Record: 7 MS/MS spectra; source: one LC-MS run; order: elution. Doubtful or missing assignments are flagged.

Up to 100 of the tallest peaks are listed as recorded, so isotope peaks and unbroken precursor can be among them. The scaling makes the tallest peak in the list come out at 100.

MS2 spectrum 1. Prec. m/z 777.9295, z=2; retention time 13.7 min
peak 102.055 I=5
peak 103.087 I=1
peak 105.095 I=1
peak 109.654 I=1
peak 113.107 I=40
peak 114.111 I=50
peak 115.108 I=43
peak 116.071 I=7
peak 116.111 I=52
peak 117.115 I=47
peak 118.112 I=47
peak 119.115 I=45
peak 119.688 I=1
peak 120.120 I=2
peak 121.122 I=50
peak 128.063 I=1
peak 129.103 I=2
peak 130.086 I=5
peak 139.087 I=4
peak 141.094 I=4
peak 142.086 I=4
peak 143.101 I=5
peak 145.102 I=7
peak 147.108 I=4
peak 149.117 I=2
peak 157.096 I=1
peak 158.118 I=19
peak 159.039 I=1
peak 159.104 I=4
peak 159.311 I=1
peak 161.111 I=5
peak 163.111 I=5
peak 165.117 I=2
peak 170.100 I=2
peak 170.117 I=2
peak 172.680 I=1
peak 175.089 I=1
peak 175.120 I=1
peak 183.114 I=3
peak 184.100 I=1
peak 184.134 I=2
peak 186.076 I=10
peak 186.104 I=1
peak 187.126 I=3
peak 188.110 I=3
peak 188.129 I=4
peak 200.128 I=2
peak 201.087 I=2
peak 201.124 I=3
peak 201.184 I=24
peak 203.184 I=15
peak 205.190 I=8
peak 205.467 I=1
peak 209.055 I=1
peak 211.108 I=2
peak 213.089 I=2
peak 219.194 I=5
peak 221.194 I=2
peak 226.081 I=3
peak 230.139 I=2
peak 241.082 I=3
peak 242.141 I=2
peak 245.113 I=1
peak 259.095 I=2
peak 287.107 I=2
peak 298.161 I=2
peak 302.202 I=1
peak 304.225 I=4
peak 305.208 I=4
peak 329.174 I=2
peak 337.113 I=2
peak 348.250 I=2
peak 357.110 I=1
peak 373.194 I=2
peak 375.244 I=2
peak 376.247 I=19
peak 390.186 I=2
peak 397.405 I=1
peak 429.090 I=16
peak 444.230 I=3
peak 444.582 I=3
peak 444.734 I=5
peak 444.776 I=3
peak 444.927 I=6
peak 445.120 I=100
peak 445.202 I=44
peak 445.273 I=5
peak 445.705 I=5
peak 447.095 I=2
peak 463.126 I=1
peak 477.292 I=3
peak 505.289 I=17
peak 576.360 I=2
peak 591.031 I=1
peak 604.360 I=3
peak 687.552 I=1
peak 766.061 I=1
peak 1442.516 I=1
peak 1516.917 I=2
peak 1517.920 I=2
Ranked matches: unassigned

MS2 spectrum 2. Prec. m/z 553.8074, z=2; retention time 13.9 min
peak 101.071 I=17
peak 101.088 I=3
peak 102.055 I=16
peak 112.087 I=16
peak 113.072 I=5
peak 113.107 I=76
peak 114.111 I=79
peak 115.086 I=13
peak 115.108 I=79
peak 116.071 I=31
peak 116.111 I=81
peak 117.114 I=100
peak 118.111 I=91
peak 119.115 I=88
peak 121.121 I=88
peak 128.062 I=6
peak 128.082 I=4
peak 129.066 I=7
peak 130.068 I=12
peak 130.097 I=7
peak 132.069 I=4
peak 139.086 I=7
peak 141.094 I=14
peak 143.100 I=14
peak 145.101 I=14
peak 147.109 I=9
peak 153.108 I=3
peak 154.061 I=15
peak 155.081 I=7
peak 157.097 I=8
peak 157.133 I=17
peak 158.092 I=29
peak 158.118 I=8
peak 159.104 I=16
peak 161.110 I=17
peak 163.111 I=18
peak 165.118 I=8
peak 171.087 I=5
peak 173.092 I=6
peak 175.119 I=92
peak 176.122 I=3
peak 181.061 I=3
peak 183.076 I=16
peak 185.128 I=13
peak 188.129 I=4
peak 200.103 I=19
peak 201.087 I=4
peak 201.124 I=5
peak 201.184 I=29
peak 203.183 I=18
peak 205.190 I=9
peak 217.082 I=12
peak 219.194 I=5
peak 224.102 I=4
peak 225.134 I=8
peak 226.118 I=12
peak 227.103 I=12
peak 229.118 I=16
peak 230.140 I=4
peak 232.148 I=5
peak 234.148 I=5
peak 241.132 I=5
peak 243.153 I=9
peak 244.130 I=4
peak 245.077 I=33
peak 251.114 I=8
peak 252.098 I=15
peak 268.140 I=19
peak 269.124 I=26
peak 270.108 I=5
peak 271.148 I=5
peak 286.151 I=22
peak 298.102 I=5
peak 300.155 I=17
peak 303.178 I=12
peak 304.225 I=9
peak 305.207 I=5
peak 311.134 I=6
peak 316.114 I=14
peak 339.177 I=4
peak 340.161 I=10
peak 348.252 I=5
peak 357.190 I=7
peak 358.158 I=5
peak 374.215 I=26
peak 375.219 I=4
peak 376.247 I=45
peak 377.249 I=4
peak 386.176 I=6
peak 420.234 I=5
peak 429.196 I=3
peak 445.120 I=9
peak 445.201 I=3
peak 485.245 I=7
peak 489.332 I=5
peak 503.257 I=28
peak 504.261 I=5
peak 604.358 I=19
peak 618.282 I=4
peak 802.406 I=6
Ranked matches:
  (itraq8)-ALDEAQR | 90%
What each peak is: y1 +R (175.119); y2 +Q (303.178); y3 +A (374.215); y4 +E (503.257); y5 +D (618.282); b1 +(itraq8)-A (376.247); b2 +L (489.332); b3 +D (604.358); y1-NH3 (158.092); y2-NH3 (286.151); y3-NH3 (357.190); y4-H2O (485.245); a1 (348.252); int(DEA-H2O) (298.102); int(DEA) (316.114); int(LDE) (358.158); int(LDEA) (429.196); Imm-Q (101.071); Imm-E (102.055); Imm-R-NH3 (112.087); intact tag (305.207); reporter ion (113.107); reporter ion (114.111); reporter ion (115.108); reporter ion (116.111); reporter ion (117.114); reporter ion (118.111); reporter ion (119.115); reporter ion (121.121); y1 13C (176.122); y3 13C (375.219); b1 13C (377.249); y4 13C (504.261)

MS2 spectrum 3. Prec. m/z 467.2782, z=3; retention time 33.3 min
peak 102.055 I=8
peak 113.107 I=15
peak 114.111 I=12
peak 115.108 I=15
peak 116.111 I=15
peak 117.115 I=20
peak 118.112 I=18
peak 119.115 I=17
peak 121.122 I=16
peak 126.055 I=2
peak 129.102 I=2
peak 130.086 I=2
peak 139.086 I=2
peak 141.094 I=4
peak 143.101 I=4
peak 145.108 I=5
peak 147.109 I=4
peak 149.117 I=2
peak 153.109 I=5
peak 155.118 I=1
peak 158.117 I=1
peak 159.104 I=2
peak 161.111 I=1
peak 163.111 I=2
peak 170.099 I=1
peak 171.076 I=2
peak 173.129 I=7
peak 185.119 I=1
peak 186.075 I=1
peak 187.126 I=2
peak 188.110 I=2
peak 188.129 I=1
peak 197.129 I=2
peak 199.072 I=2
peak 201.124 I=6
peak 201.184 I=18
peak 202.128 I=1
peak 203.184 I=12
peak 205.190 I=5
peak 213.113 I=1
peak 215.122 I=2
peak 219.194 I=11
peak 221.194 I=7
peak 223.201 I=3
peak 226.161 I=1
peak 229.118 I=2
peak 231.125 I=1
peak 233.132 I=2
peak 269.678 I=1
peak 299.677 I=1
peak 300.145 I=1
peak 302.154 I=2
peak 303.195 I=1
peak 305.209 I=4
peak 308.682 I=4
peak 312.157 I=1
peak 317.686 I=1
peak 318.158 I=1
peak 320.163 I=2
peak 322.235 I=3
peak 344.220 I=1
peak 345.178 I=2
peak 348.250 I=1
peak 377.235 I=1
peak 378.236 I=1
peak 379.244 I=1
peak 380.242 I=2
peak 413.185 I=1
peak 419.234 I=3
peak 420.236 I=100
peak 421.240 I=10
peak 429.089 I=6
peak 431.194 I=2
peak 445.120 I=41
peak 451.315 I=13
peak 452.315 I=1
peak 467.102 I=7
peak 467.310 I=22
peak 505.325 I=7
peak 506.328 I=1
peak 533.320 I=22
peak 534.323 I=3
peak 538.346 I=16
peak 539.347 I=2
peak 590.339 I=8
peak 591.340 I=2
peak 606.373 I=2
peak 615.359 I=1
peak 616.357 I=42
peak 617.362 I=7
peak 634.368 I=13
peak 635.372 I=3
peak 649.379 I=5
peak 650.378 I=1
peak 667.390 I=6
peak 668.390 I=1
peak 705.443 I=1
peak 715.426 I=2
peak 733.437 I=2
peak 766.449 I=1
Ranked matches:
  (itraq8)-DITVESK(itraq8) | 90%
What each peak is: y1 +K(itraq8) (451.315); y1^2+ (226.161); y2 +S (538.346); y2^2+ (269.678); y3 +E (667.390); y4 +V (766.449); b1 +(itraq8)-D (420.236); b2 +I (533.320); b3 +T (634.368); b4 +V (733.437); y3-H2O (649.379); b3-H2O (616.357); b4-H2O (715.426); a2 (505.325); a3 (606.373); a4 (705.443); int(TV-CO) (173.129); int(TV) (201.124); int(VE) (229.118); Imm-E (102.055); intact tag (305.209); reporter ion (113.107); reporter ion (114.111); reporter ion (115.108); reporter ion (116.111); reporter ion (117.115); reporter ion (118.112); reporter ion (119.115); reporter ion (121.122); int(TV) 13C (202.128); b1 13C (421.240); y1 13C (452.315); a2 13C (506.328); b2 13C (534.323); y2 13C (539.347); b3-H2O 13C (617.362); b3 13C (635.372); y3-H2O 13C (650.378); y3 13C (668.390)

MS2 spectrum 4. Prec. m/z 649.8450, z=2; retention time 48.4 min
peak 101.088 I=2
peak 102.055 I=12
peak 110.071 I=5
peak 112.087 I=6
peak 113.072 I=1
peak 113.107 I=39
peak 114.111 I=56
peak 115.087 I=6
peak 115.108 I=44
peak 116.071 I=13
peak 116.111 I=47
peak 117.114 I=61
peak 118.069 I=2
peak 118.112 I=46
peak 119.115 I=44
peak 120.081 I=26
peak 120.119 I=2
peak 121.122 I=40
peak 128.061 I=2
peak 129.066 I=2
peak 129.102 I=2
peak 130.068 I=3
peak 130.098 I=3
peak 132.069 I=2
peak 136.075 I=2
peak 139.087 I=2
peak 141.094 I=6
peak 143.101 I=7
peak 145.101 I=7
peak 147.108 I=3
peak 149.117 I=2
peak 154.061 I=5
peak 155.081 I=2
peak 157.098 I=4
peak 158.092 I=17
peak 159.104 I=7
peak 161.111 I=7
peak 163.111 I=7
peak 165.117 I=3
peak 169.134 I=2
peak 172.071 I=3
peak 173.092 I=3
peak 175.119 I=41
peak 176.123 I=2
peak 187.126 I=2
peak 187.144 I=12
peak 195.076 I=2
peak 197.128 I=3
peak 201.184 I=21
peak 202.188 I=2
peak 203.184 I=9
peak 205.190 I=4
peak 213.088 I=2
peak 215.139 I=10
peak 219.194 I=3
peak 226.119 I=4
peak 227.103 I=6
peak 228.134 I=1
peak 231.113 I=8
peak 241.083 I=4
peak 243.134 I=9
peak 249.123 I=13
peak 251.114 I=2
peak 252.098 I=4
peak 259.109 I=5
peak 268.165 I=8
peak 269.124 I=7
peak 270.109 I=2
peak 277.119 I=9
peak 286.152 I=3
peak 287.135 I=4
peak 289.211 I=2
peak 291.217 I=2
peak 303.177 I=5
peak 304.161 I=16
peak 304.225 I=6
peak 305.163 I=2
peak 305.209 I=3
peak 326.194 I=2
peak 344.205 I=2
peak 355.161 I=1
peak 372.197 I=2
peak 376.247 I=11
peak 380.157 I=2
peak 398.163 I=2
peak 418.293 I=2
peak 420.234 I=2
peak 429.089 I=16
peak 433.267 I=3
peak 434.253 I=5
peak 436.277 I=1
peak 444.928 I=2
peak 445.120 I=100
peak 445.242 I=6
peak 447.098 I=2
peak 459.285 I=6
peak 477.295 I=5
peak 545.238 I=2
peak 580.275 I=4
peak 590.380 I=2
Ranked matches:
  (itraq8)-ATLEFEER | 95%
What each peak is: y1 +R (175.119); y2 +E (304.161); y4 +FE (580.275); y5^2+ +E (355.161); b1 +(itraq8)-A (376.247); b2 +T (477.295); b3 +L (590.380); y1-NH3 (158.092); y2-H2O (286.152); y2-NH3 (287.135); b2-H2O (459.285); Imm-E (102.055); Imm-R-NH3 (112.087); intact tag (305.209); reporter ion (113.107); reporter ion (114.111); reporter ion (115.108); reporter ion (116.111); reporter ion (117.114); reporter ion (118.112); reporter ion (119.115); reporter ion (120.119); reporter ion (121.122); y1 13C (176.123); y2 13C (305.163)

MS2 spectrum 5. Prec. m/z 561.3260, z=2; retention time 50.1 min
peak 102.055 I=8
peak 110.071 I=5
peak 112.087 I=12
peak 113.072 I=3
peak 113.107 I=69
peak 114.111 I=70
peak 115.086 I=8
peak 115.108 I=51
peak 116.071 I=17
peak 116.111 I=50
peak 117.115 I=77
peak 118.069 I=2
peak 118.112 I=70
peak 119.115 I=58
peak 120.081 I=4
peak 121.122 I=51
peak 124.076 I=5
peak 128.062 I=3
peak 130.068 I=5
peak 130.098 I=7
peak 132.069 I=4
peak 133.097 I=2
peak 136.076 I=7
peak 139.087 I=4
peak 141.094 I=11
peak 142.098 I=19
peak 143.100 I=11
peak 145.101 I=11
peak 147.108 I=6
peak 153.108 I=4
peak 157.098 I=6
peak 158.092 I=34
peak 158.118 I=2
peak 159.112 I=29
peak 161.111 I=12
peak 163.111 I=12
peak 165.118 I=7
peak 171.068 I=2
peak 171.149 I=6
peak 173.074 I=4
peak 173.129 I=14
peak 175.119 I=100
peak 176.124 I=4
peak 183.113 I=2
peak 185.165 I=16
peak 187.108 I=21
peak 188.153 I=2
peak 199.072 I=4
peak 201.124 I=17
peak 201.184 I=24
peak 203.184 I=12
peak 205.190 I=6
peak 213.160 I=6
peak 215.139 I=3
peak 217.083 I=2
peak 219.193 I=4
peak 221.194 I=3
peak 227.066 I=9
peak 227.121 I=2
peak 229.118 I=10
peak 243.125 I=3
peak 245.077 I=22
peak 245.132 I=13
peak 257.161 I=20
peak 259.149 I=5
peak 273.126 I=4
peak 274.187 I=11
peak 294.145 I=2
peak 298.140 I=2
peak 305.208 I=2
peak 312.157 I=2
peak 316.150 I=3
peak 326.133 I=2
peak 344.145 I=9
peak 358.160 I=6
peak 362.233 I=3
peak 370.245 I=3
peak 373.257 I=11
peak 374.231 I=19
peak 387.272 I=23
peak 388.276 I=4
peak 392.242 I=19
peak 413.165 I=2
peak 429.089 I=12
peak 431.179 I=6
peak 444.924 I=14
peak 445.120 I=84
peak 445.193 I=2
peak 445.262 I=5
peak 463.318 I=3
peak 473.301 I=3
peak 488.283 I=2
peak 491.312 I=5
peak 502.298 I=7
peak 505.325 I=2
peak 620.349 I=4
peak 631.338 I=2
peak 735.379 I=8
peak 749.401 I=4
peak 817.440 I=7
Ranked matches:
  (itraq8)-SVEDLVR | 90%
What each peak is: y1 +R (175.119); y2 +V (274.187); y3 +L (387.272); y4 +D (502.298); y5 +E (631.338); b1 +(itraq8)-S (392.242); b2 +V (491.312); b3 +E (620.349); b4 +D (735.379); y1-NH3 (158.092); y2-NH3 (257.161); y3-NH3 (370.245); b2-H2O (473.301); a2 (463.318); int(VED-H2O) (326.133); int(VED) (344.145); int(EDL) (358.160); Imm-E (102.055); Imm-R-NH3 (112.087); intact tag (305.208); reporter ion (113.107); reporter ion (114.111); reporter ion (115.108); reporter ion (116.111); reporter ion (117.115); reporter ion (118.112); reporter ion (119.115); reporter ion (121.122); y1 13C (176.124); y3 13C (388.276)

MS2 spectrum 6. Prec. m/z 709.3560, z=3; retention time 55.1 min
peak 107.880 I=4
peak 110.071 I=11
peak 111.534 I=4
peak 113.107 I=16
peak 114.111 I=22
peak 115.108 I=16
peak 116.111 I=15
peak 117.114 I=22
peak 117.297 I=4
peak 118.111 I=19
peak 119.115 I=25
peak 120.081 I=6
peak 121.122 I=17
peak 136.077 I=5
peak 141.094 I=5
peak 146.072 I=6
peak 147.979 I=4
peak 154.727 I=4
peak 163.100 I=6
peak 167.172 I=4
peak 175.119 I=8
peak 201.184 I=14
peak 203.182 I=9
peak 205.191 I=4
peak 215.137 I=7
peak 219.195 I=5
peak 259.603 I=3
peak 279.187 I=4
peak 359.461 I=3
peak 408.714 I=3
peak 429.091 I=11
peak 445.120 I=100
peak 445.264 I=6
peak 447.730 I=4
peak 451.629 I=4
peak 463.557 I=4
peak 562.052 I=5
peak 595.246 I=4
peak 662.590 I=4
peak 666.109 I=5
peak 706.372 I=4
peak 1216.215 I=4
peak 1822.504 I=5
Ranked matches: none found

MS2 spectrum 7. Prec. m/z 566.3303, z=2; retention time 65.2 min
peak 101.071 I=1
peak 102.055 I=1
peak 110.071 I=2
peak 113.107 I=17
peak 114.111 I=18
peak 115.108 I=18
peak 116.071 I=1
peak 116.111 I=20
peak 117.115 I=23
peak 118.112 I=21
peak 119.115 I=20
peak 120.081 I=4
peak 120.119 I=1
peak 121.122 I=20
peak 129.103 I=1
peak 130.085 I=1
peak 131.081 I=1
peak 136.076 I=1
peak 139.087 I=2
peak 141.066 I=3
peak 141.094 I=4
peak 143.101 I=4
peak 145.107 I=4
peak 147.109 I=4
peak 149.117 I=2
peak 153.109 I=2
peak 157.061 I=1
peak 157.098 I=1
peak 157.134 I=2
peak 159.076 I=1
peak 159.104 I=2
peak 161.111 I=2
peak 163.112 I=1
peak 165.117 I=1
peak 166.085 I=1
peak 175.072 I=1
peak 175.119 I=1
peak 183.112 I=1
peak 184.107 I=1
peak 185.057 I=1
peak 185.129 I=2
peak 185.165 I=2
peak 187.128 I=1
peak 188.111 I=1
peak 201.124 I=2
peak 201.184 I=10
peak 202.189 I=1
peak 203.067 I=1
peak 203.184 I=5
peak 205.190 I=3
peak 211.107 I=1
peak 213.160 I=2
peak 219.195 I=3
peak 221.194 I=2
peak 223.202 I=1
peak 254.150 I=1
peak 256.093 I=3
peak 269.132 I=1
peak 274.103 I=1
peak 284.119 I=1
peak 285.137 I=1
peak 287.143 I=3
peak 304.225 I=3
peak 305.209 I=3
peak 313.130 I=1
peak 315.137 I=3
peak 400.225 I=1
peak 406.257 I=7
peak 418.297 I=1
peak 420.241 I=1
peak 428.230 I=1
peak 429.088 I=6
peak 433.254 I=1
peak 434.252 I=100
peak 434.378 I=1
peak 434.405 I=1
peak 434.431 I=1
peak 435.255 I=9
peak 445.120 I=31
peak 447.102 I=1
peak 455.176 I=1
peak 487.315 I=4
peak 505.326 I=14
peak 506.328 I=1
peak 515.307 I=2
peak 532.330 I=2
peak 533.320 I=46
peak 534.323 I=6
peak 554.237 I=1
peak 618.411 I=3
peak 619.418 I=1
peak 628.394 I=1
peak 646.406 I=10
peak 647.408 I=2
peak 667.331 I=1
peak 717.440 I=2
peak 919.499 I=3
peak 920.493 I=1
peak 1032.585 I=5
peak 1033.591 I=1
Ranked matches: no confident match

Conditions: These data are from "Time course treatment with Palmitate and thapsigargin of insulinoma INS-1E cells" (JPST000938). The sample is from Rattus rattus. The sample: material: INS-1E insulinoma cells; strain: INS-1E. Proteolysis: trypsin. Instrument: LTQ Orbitrap Velos (fragmentation by HCD).